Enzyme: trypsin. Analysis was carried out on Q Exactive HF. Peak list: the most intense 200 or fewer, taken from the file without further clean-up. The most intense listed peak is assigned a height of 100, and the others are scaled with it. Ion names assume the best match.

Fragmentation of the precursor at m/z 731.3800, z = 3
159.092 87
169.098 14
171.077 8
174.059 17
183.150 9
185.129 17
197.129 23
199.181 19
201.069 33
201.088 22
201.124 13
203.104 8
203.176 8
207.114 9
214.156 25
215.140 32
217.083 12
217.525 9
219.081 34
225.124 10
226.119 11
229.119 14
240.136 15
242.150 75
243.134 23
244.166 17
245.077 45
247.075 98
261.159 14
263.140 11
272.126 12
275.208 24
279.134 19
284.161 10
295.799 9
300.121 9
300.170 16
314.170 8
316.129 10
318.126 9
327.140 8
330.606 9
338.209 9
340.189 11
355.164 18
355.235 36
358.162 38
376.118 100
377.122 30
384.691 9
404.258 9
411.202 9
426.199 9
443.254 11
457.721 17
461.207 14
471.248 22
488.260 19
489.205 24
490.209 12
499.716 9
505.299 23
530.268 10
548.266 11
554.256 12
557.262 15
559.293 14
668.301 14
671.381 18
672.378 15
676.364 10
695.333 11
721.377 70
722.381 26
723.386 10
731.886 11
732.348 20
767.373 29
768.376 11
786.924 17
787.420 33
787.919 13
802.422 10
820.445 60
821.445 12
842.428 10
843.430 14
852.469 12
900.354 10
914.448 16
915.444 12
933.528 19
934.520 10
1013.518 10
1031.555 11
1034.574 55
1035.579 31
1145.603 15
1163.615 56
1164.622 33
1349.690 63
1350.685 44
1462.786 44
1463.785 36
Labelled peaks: 159.092 = immonium W; 197.129 = internal TL-H2O; 214.156 = internal LQ-CO; 215.140 = internal TL; 217.083 = internal SE; 219.081 = a2+; 225.124 = internal EI-H2O; 242.150 = internal LQ; 243.134 = internal EI; 245.077 = internal DE; 247.075 = b2+; 275.208 = y2+; 300.170 = internal LW; 316.129 = internal WE; 355.235 = internal ILQ; 358.162 = internal DEI; 376.118 = b3+; 377.122 = b3+ 13C; 404.258 = y3+; 443.254 = internal ETLV; 461.207 = a4+; 471.248 = internal DEIL; 489.205 = b4+; 490.209 = b4+ 13C; 505.299 = y4+; 721.377 = y6+; 722.381 = y6+ 13C; 723.386 = y6+ 13C2; 786.924 = y13-H2O++; 787.420 = y13-NH3++; 787.919 = y13-NH3++ 13C; 802.422 = y7-H2O+; 820.445 = y7+; 821.445 = y7+ 13C; 843.430 = b7+; 852.469 = y14++; 933.528 = y8+; 1034.574 = y9+; 1035.579 = y9+ 13C; 1145.603 = y10-H2O+; 1163.615 = y10+; 1164.622 = y10+ 13C; 1349.690 = y11+; 1350.685 = y11+ 13C; 1462.786 = y12+; 1463.785 = y12+ 13C
Best match: MDEILQLWETLVSETEKK
Est. probability: 0.99
Modifications: none
Monoisotopic mass: 2191.1082 Da
Intensity explained: 67%
Bonds covered: 13 of 17
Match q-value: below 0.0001
Measured neutral mass: 2191.118 Da